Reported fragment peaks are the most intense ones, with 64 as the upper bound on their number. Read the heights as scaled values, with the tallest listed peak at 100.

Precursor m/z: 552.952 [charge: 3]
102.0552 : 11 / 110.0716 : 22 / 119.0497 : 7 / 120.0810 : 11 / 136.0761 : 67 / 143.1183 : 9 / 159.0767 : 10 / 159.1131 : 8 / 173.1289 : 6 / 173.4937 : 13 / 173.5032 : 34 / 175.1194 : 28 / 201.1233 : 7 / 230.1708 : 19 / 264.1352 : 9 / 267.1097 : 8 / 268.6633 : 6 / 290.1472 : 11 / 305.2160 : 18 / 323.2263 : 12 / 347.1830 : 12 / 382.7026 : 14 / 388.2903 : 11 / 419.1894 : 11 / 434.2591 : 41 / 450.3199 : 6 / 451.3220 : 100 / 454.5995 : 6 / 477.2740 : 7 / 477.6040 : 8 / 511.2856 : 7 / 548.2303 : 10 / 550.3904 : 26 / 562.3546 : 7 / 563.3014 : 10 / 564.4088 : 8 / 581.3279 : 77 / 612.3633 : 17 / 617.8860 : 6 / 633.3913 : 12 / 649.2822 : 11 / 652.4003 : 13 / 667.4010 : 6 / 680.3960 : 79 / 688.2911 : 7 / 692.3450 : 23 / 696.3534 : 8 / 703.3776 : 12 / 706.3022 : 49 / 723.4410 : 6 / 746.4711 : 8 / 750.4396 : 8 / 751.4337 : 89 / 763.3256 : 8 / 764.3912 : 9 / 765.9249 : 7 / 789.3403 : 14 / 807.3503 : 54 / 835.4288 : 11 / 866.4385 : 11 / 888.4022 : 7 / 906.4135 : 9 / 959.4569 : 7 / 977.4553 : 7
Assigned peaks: y1 175.1194 | y2 290.1472 | y3 419.1894 | y4 548.2303 | y5 649.2822 | y6 706.3022 | y7 807.3503 | y8 906.4135 | y9 977.4553 | b1 434.2591 | b2 581.3279 | b3 680.3960 | b4 751.4337 | y6-H2O 688.2911 | y7-H2O 789.3403 | y8-H2O 888.4022 | a3 652.4003 | a4 723.4410 | TG internal 159.0767 | VT-CO internal 173.1289 | VT internal 201.1233 | E immonium 102.0552 | F immonium 120.0810 | intact tag 305.2160
Proposed peptide: [+304.2071]-EFVAVTGTEEDR
Confidence in the match: firm
Other candidates: none found
PTMs: a TMTpro tag on the N-terminus
Chemical formula: C65[13C]7H114N16[15N]2O26
Monoisotopic mass: 1655.8327 Da
Explained intensity: 50%
Bonds covered: 11 of 11
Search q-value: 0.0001
Protein match: NSFL1 cofactor p47 (Nsfl1c, Q9CZ44)
Protein positions: 11-22
Measured neutral mass: 1655.834 Da
Order not fixed by the main ion series: none

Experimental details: The sample analysed here came from Mus musculus. Protein cleavage by trypsin. Note that the data were acquired on Orbitrap Fusion with HCD fragmentation.